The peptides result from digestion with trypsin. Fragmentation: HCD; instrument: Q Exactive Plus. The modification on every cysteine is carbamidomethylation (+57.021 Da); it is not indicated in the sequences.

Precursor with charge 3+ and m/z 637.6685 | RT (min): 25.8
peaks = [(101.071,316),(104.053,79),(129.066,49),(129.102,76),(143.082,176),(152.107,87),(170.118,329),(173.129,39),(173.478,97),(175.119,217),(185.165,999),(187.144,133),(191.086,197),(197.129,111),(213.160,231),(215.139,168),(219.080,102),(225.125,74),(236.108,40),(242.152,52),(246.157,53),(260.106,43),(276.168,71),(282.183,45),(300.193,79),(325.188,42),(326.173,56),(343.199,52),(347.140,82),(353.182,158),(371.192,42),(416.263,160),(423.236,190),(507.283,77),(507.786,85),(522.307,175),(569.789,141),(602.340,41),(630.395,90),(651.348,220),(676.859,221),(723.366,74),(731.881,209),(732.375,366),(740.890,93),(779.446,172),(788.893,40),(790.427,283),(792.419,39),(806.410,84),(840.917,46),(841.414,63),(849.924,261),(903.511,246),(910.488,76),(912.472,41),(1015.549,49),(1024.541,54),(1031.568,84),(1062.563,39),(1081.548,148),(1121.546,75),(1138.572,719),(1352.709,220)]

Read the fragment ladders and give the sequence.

The precursor is at m/z 637.6685, its charge is 3+, and its neutral mass is 1909.984 Da.

y series, read from the C-terminus, beginning at water plus a proton (19.018):
y1 175.119: +156.101 = R
y2 276.168: +101.049 = T
y3 423.236: +147.068 = F
y4 522.307: +99.071 = V
y5 651.348: +129.041 = E
y6 779.446: +128.098 = K
y7 910.488: +131.042 = M
y8 1024.541: +114.053 = N
y9 1081.548: +57.007 = G
y10 1138.572: +57.024 = G
y 1352.709: +214.137 = perhaps L/I + T (order unknown)
From the final y ion to the full peptide (MH+): 558.28 = an unread stretch

From a start of one proton (1.007), the b ions read from the N-terminal end:
b2 213.160: +212.153 = perhaps L/I + V (order unknown)
b3 300.193: +87.033 = S

From b 300.193, y 1352.709 and the neutral mass: 259.10 = perhaps C(+57.02) + V, or M + Q (order unknown)

Together the steps give [212.153]S[259.10][214.137]GGNMKEVFTR, with each open stretch written as its mass.

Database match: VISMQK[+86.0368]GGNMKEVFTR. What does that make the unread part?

212.153 = VI (calculated 212.152)
259.10 = MQ (calculated 259.099)
214.137 = K[+86.0368] (calculated 214.132)
Whole peptide: calculated 1909.975 Da, measured 1909.984.

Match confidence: 90%
Identified fragments: a2 at 185.165; y10 at 1138.572; y12-17^2+ at 732.375; imm Q at 101.071; y14^2+ at 849.924; b2 at 213.160; y11^2+ at 676.859; y11 at 1352.709; y5 at 651.348; y1 at 175.119; y12-18^2+ at 731.881; internal SM-28 at 191.086; y3 at 423.236; y4 at 522.307; y6 at 779.446; y9 at 1081.548; y10^2+ at 569.789; internal SM at 219.080; y12^2+ at 740.890; y13^2+ at 806.410; internal SMQ at 347.140; b3 at 300.193; imm M at 104.053; y7 at 910.488; y10-17 at 1121.546; y2 at 276.168; y14-17^2+ at 841.414; y5^2+ at 326.173; y8 at 1024.541; internal QK[+86.0368] at 343.199; y14-18^2+ at 840.917; b3-18 at 282.183; internal MQ at 260.106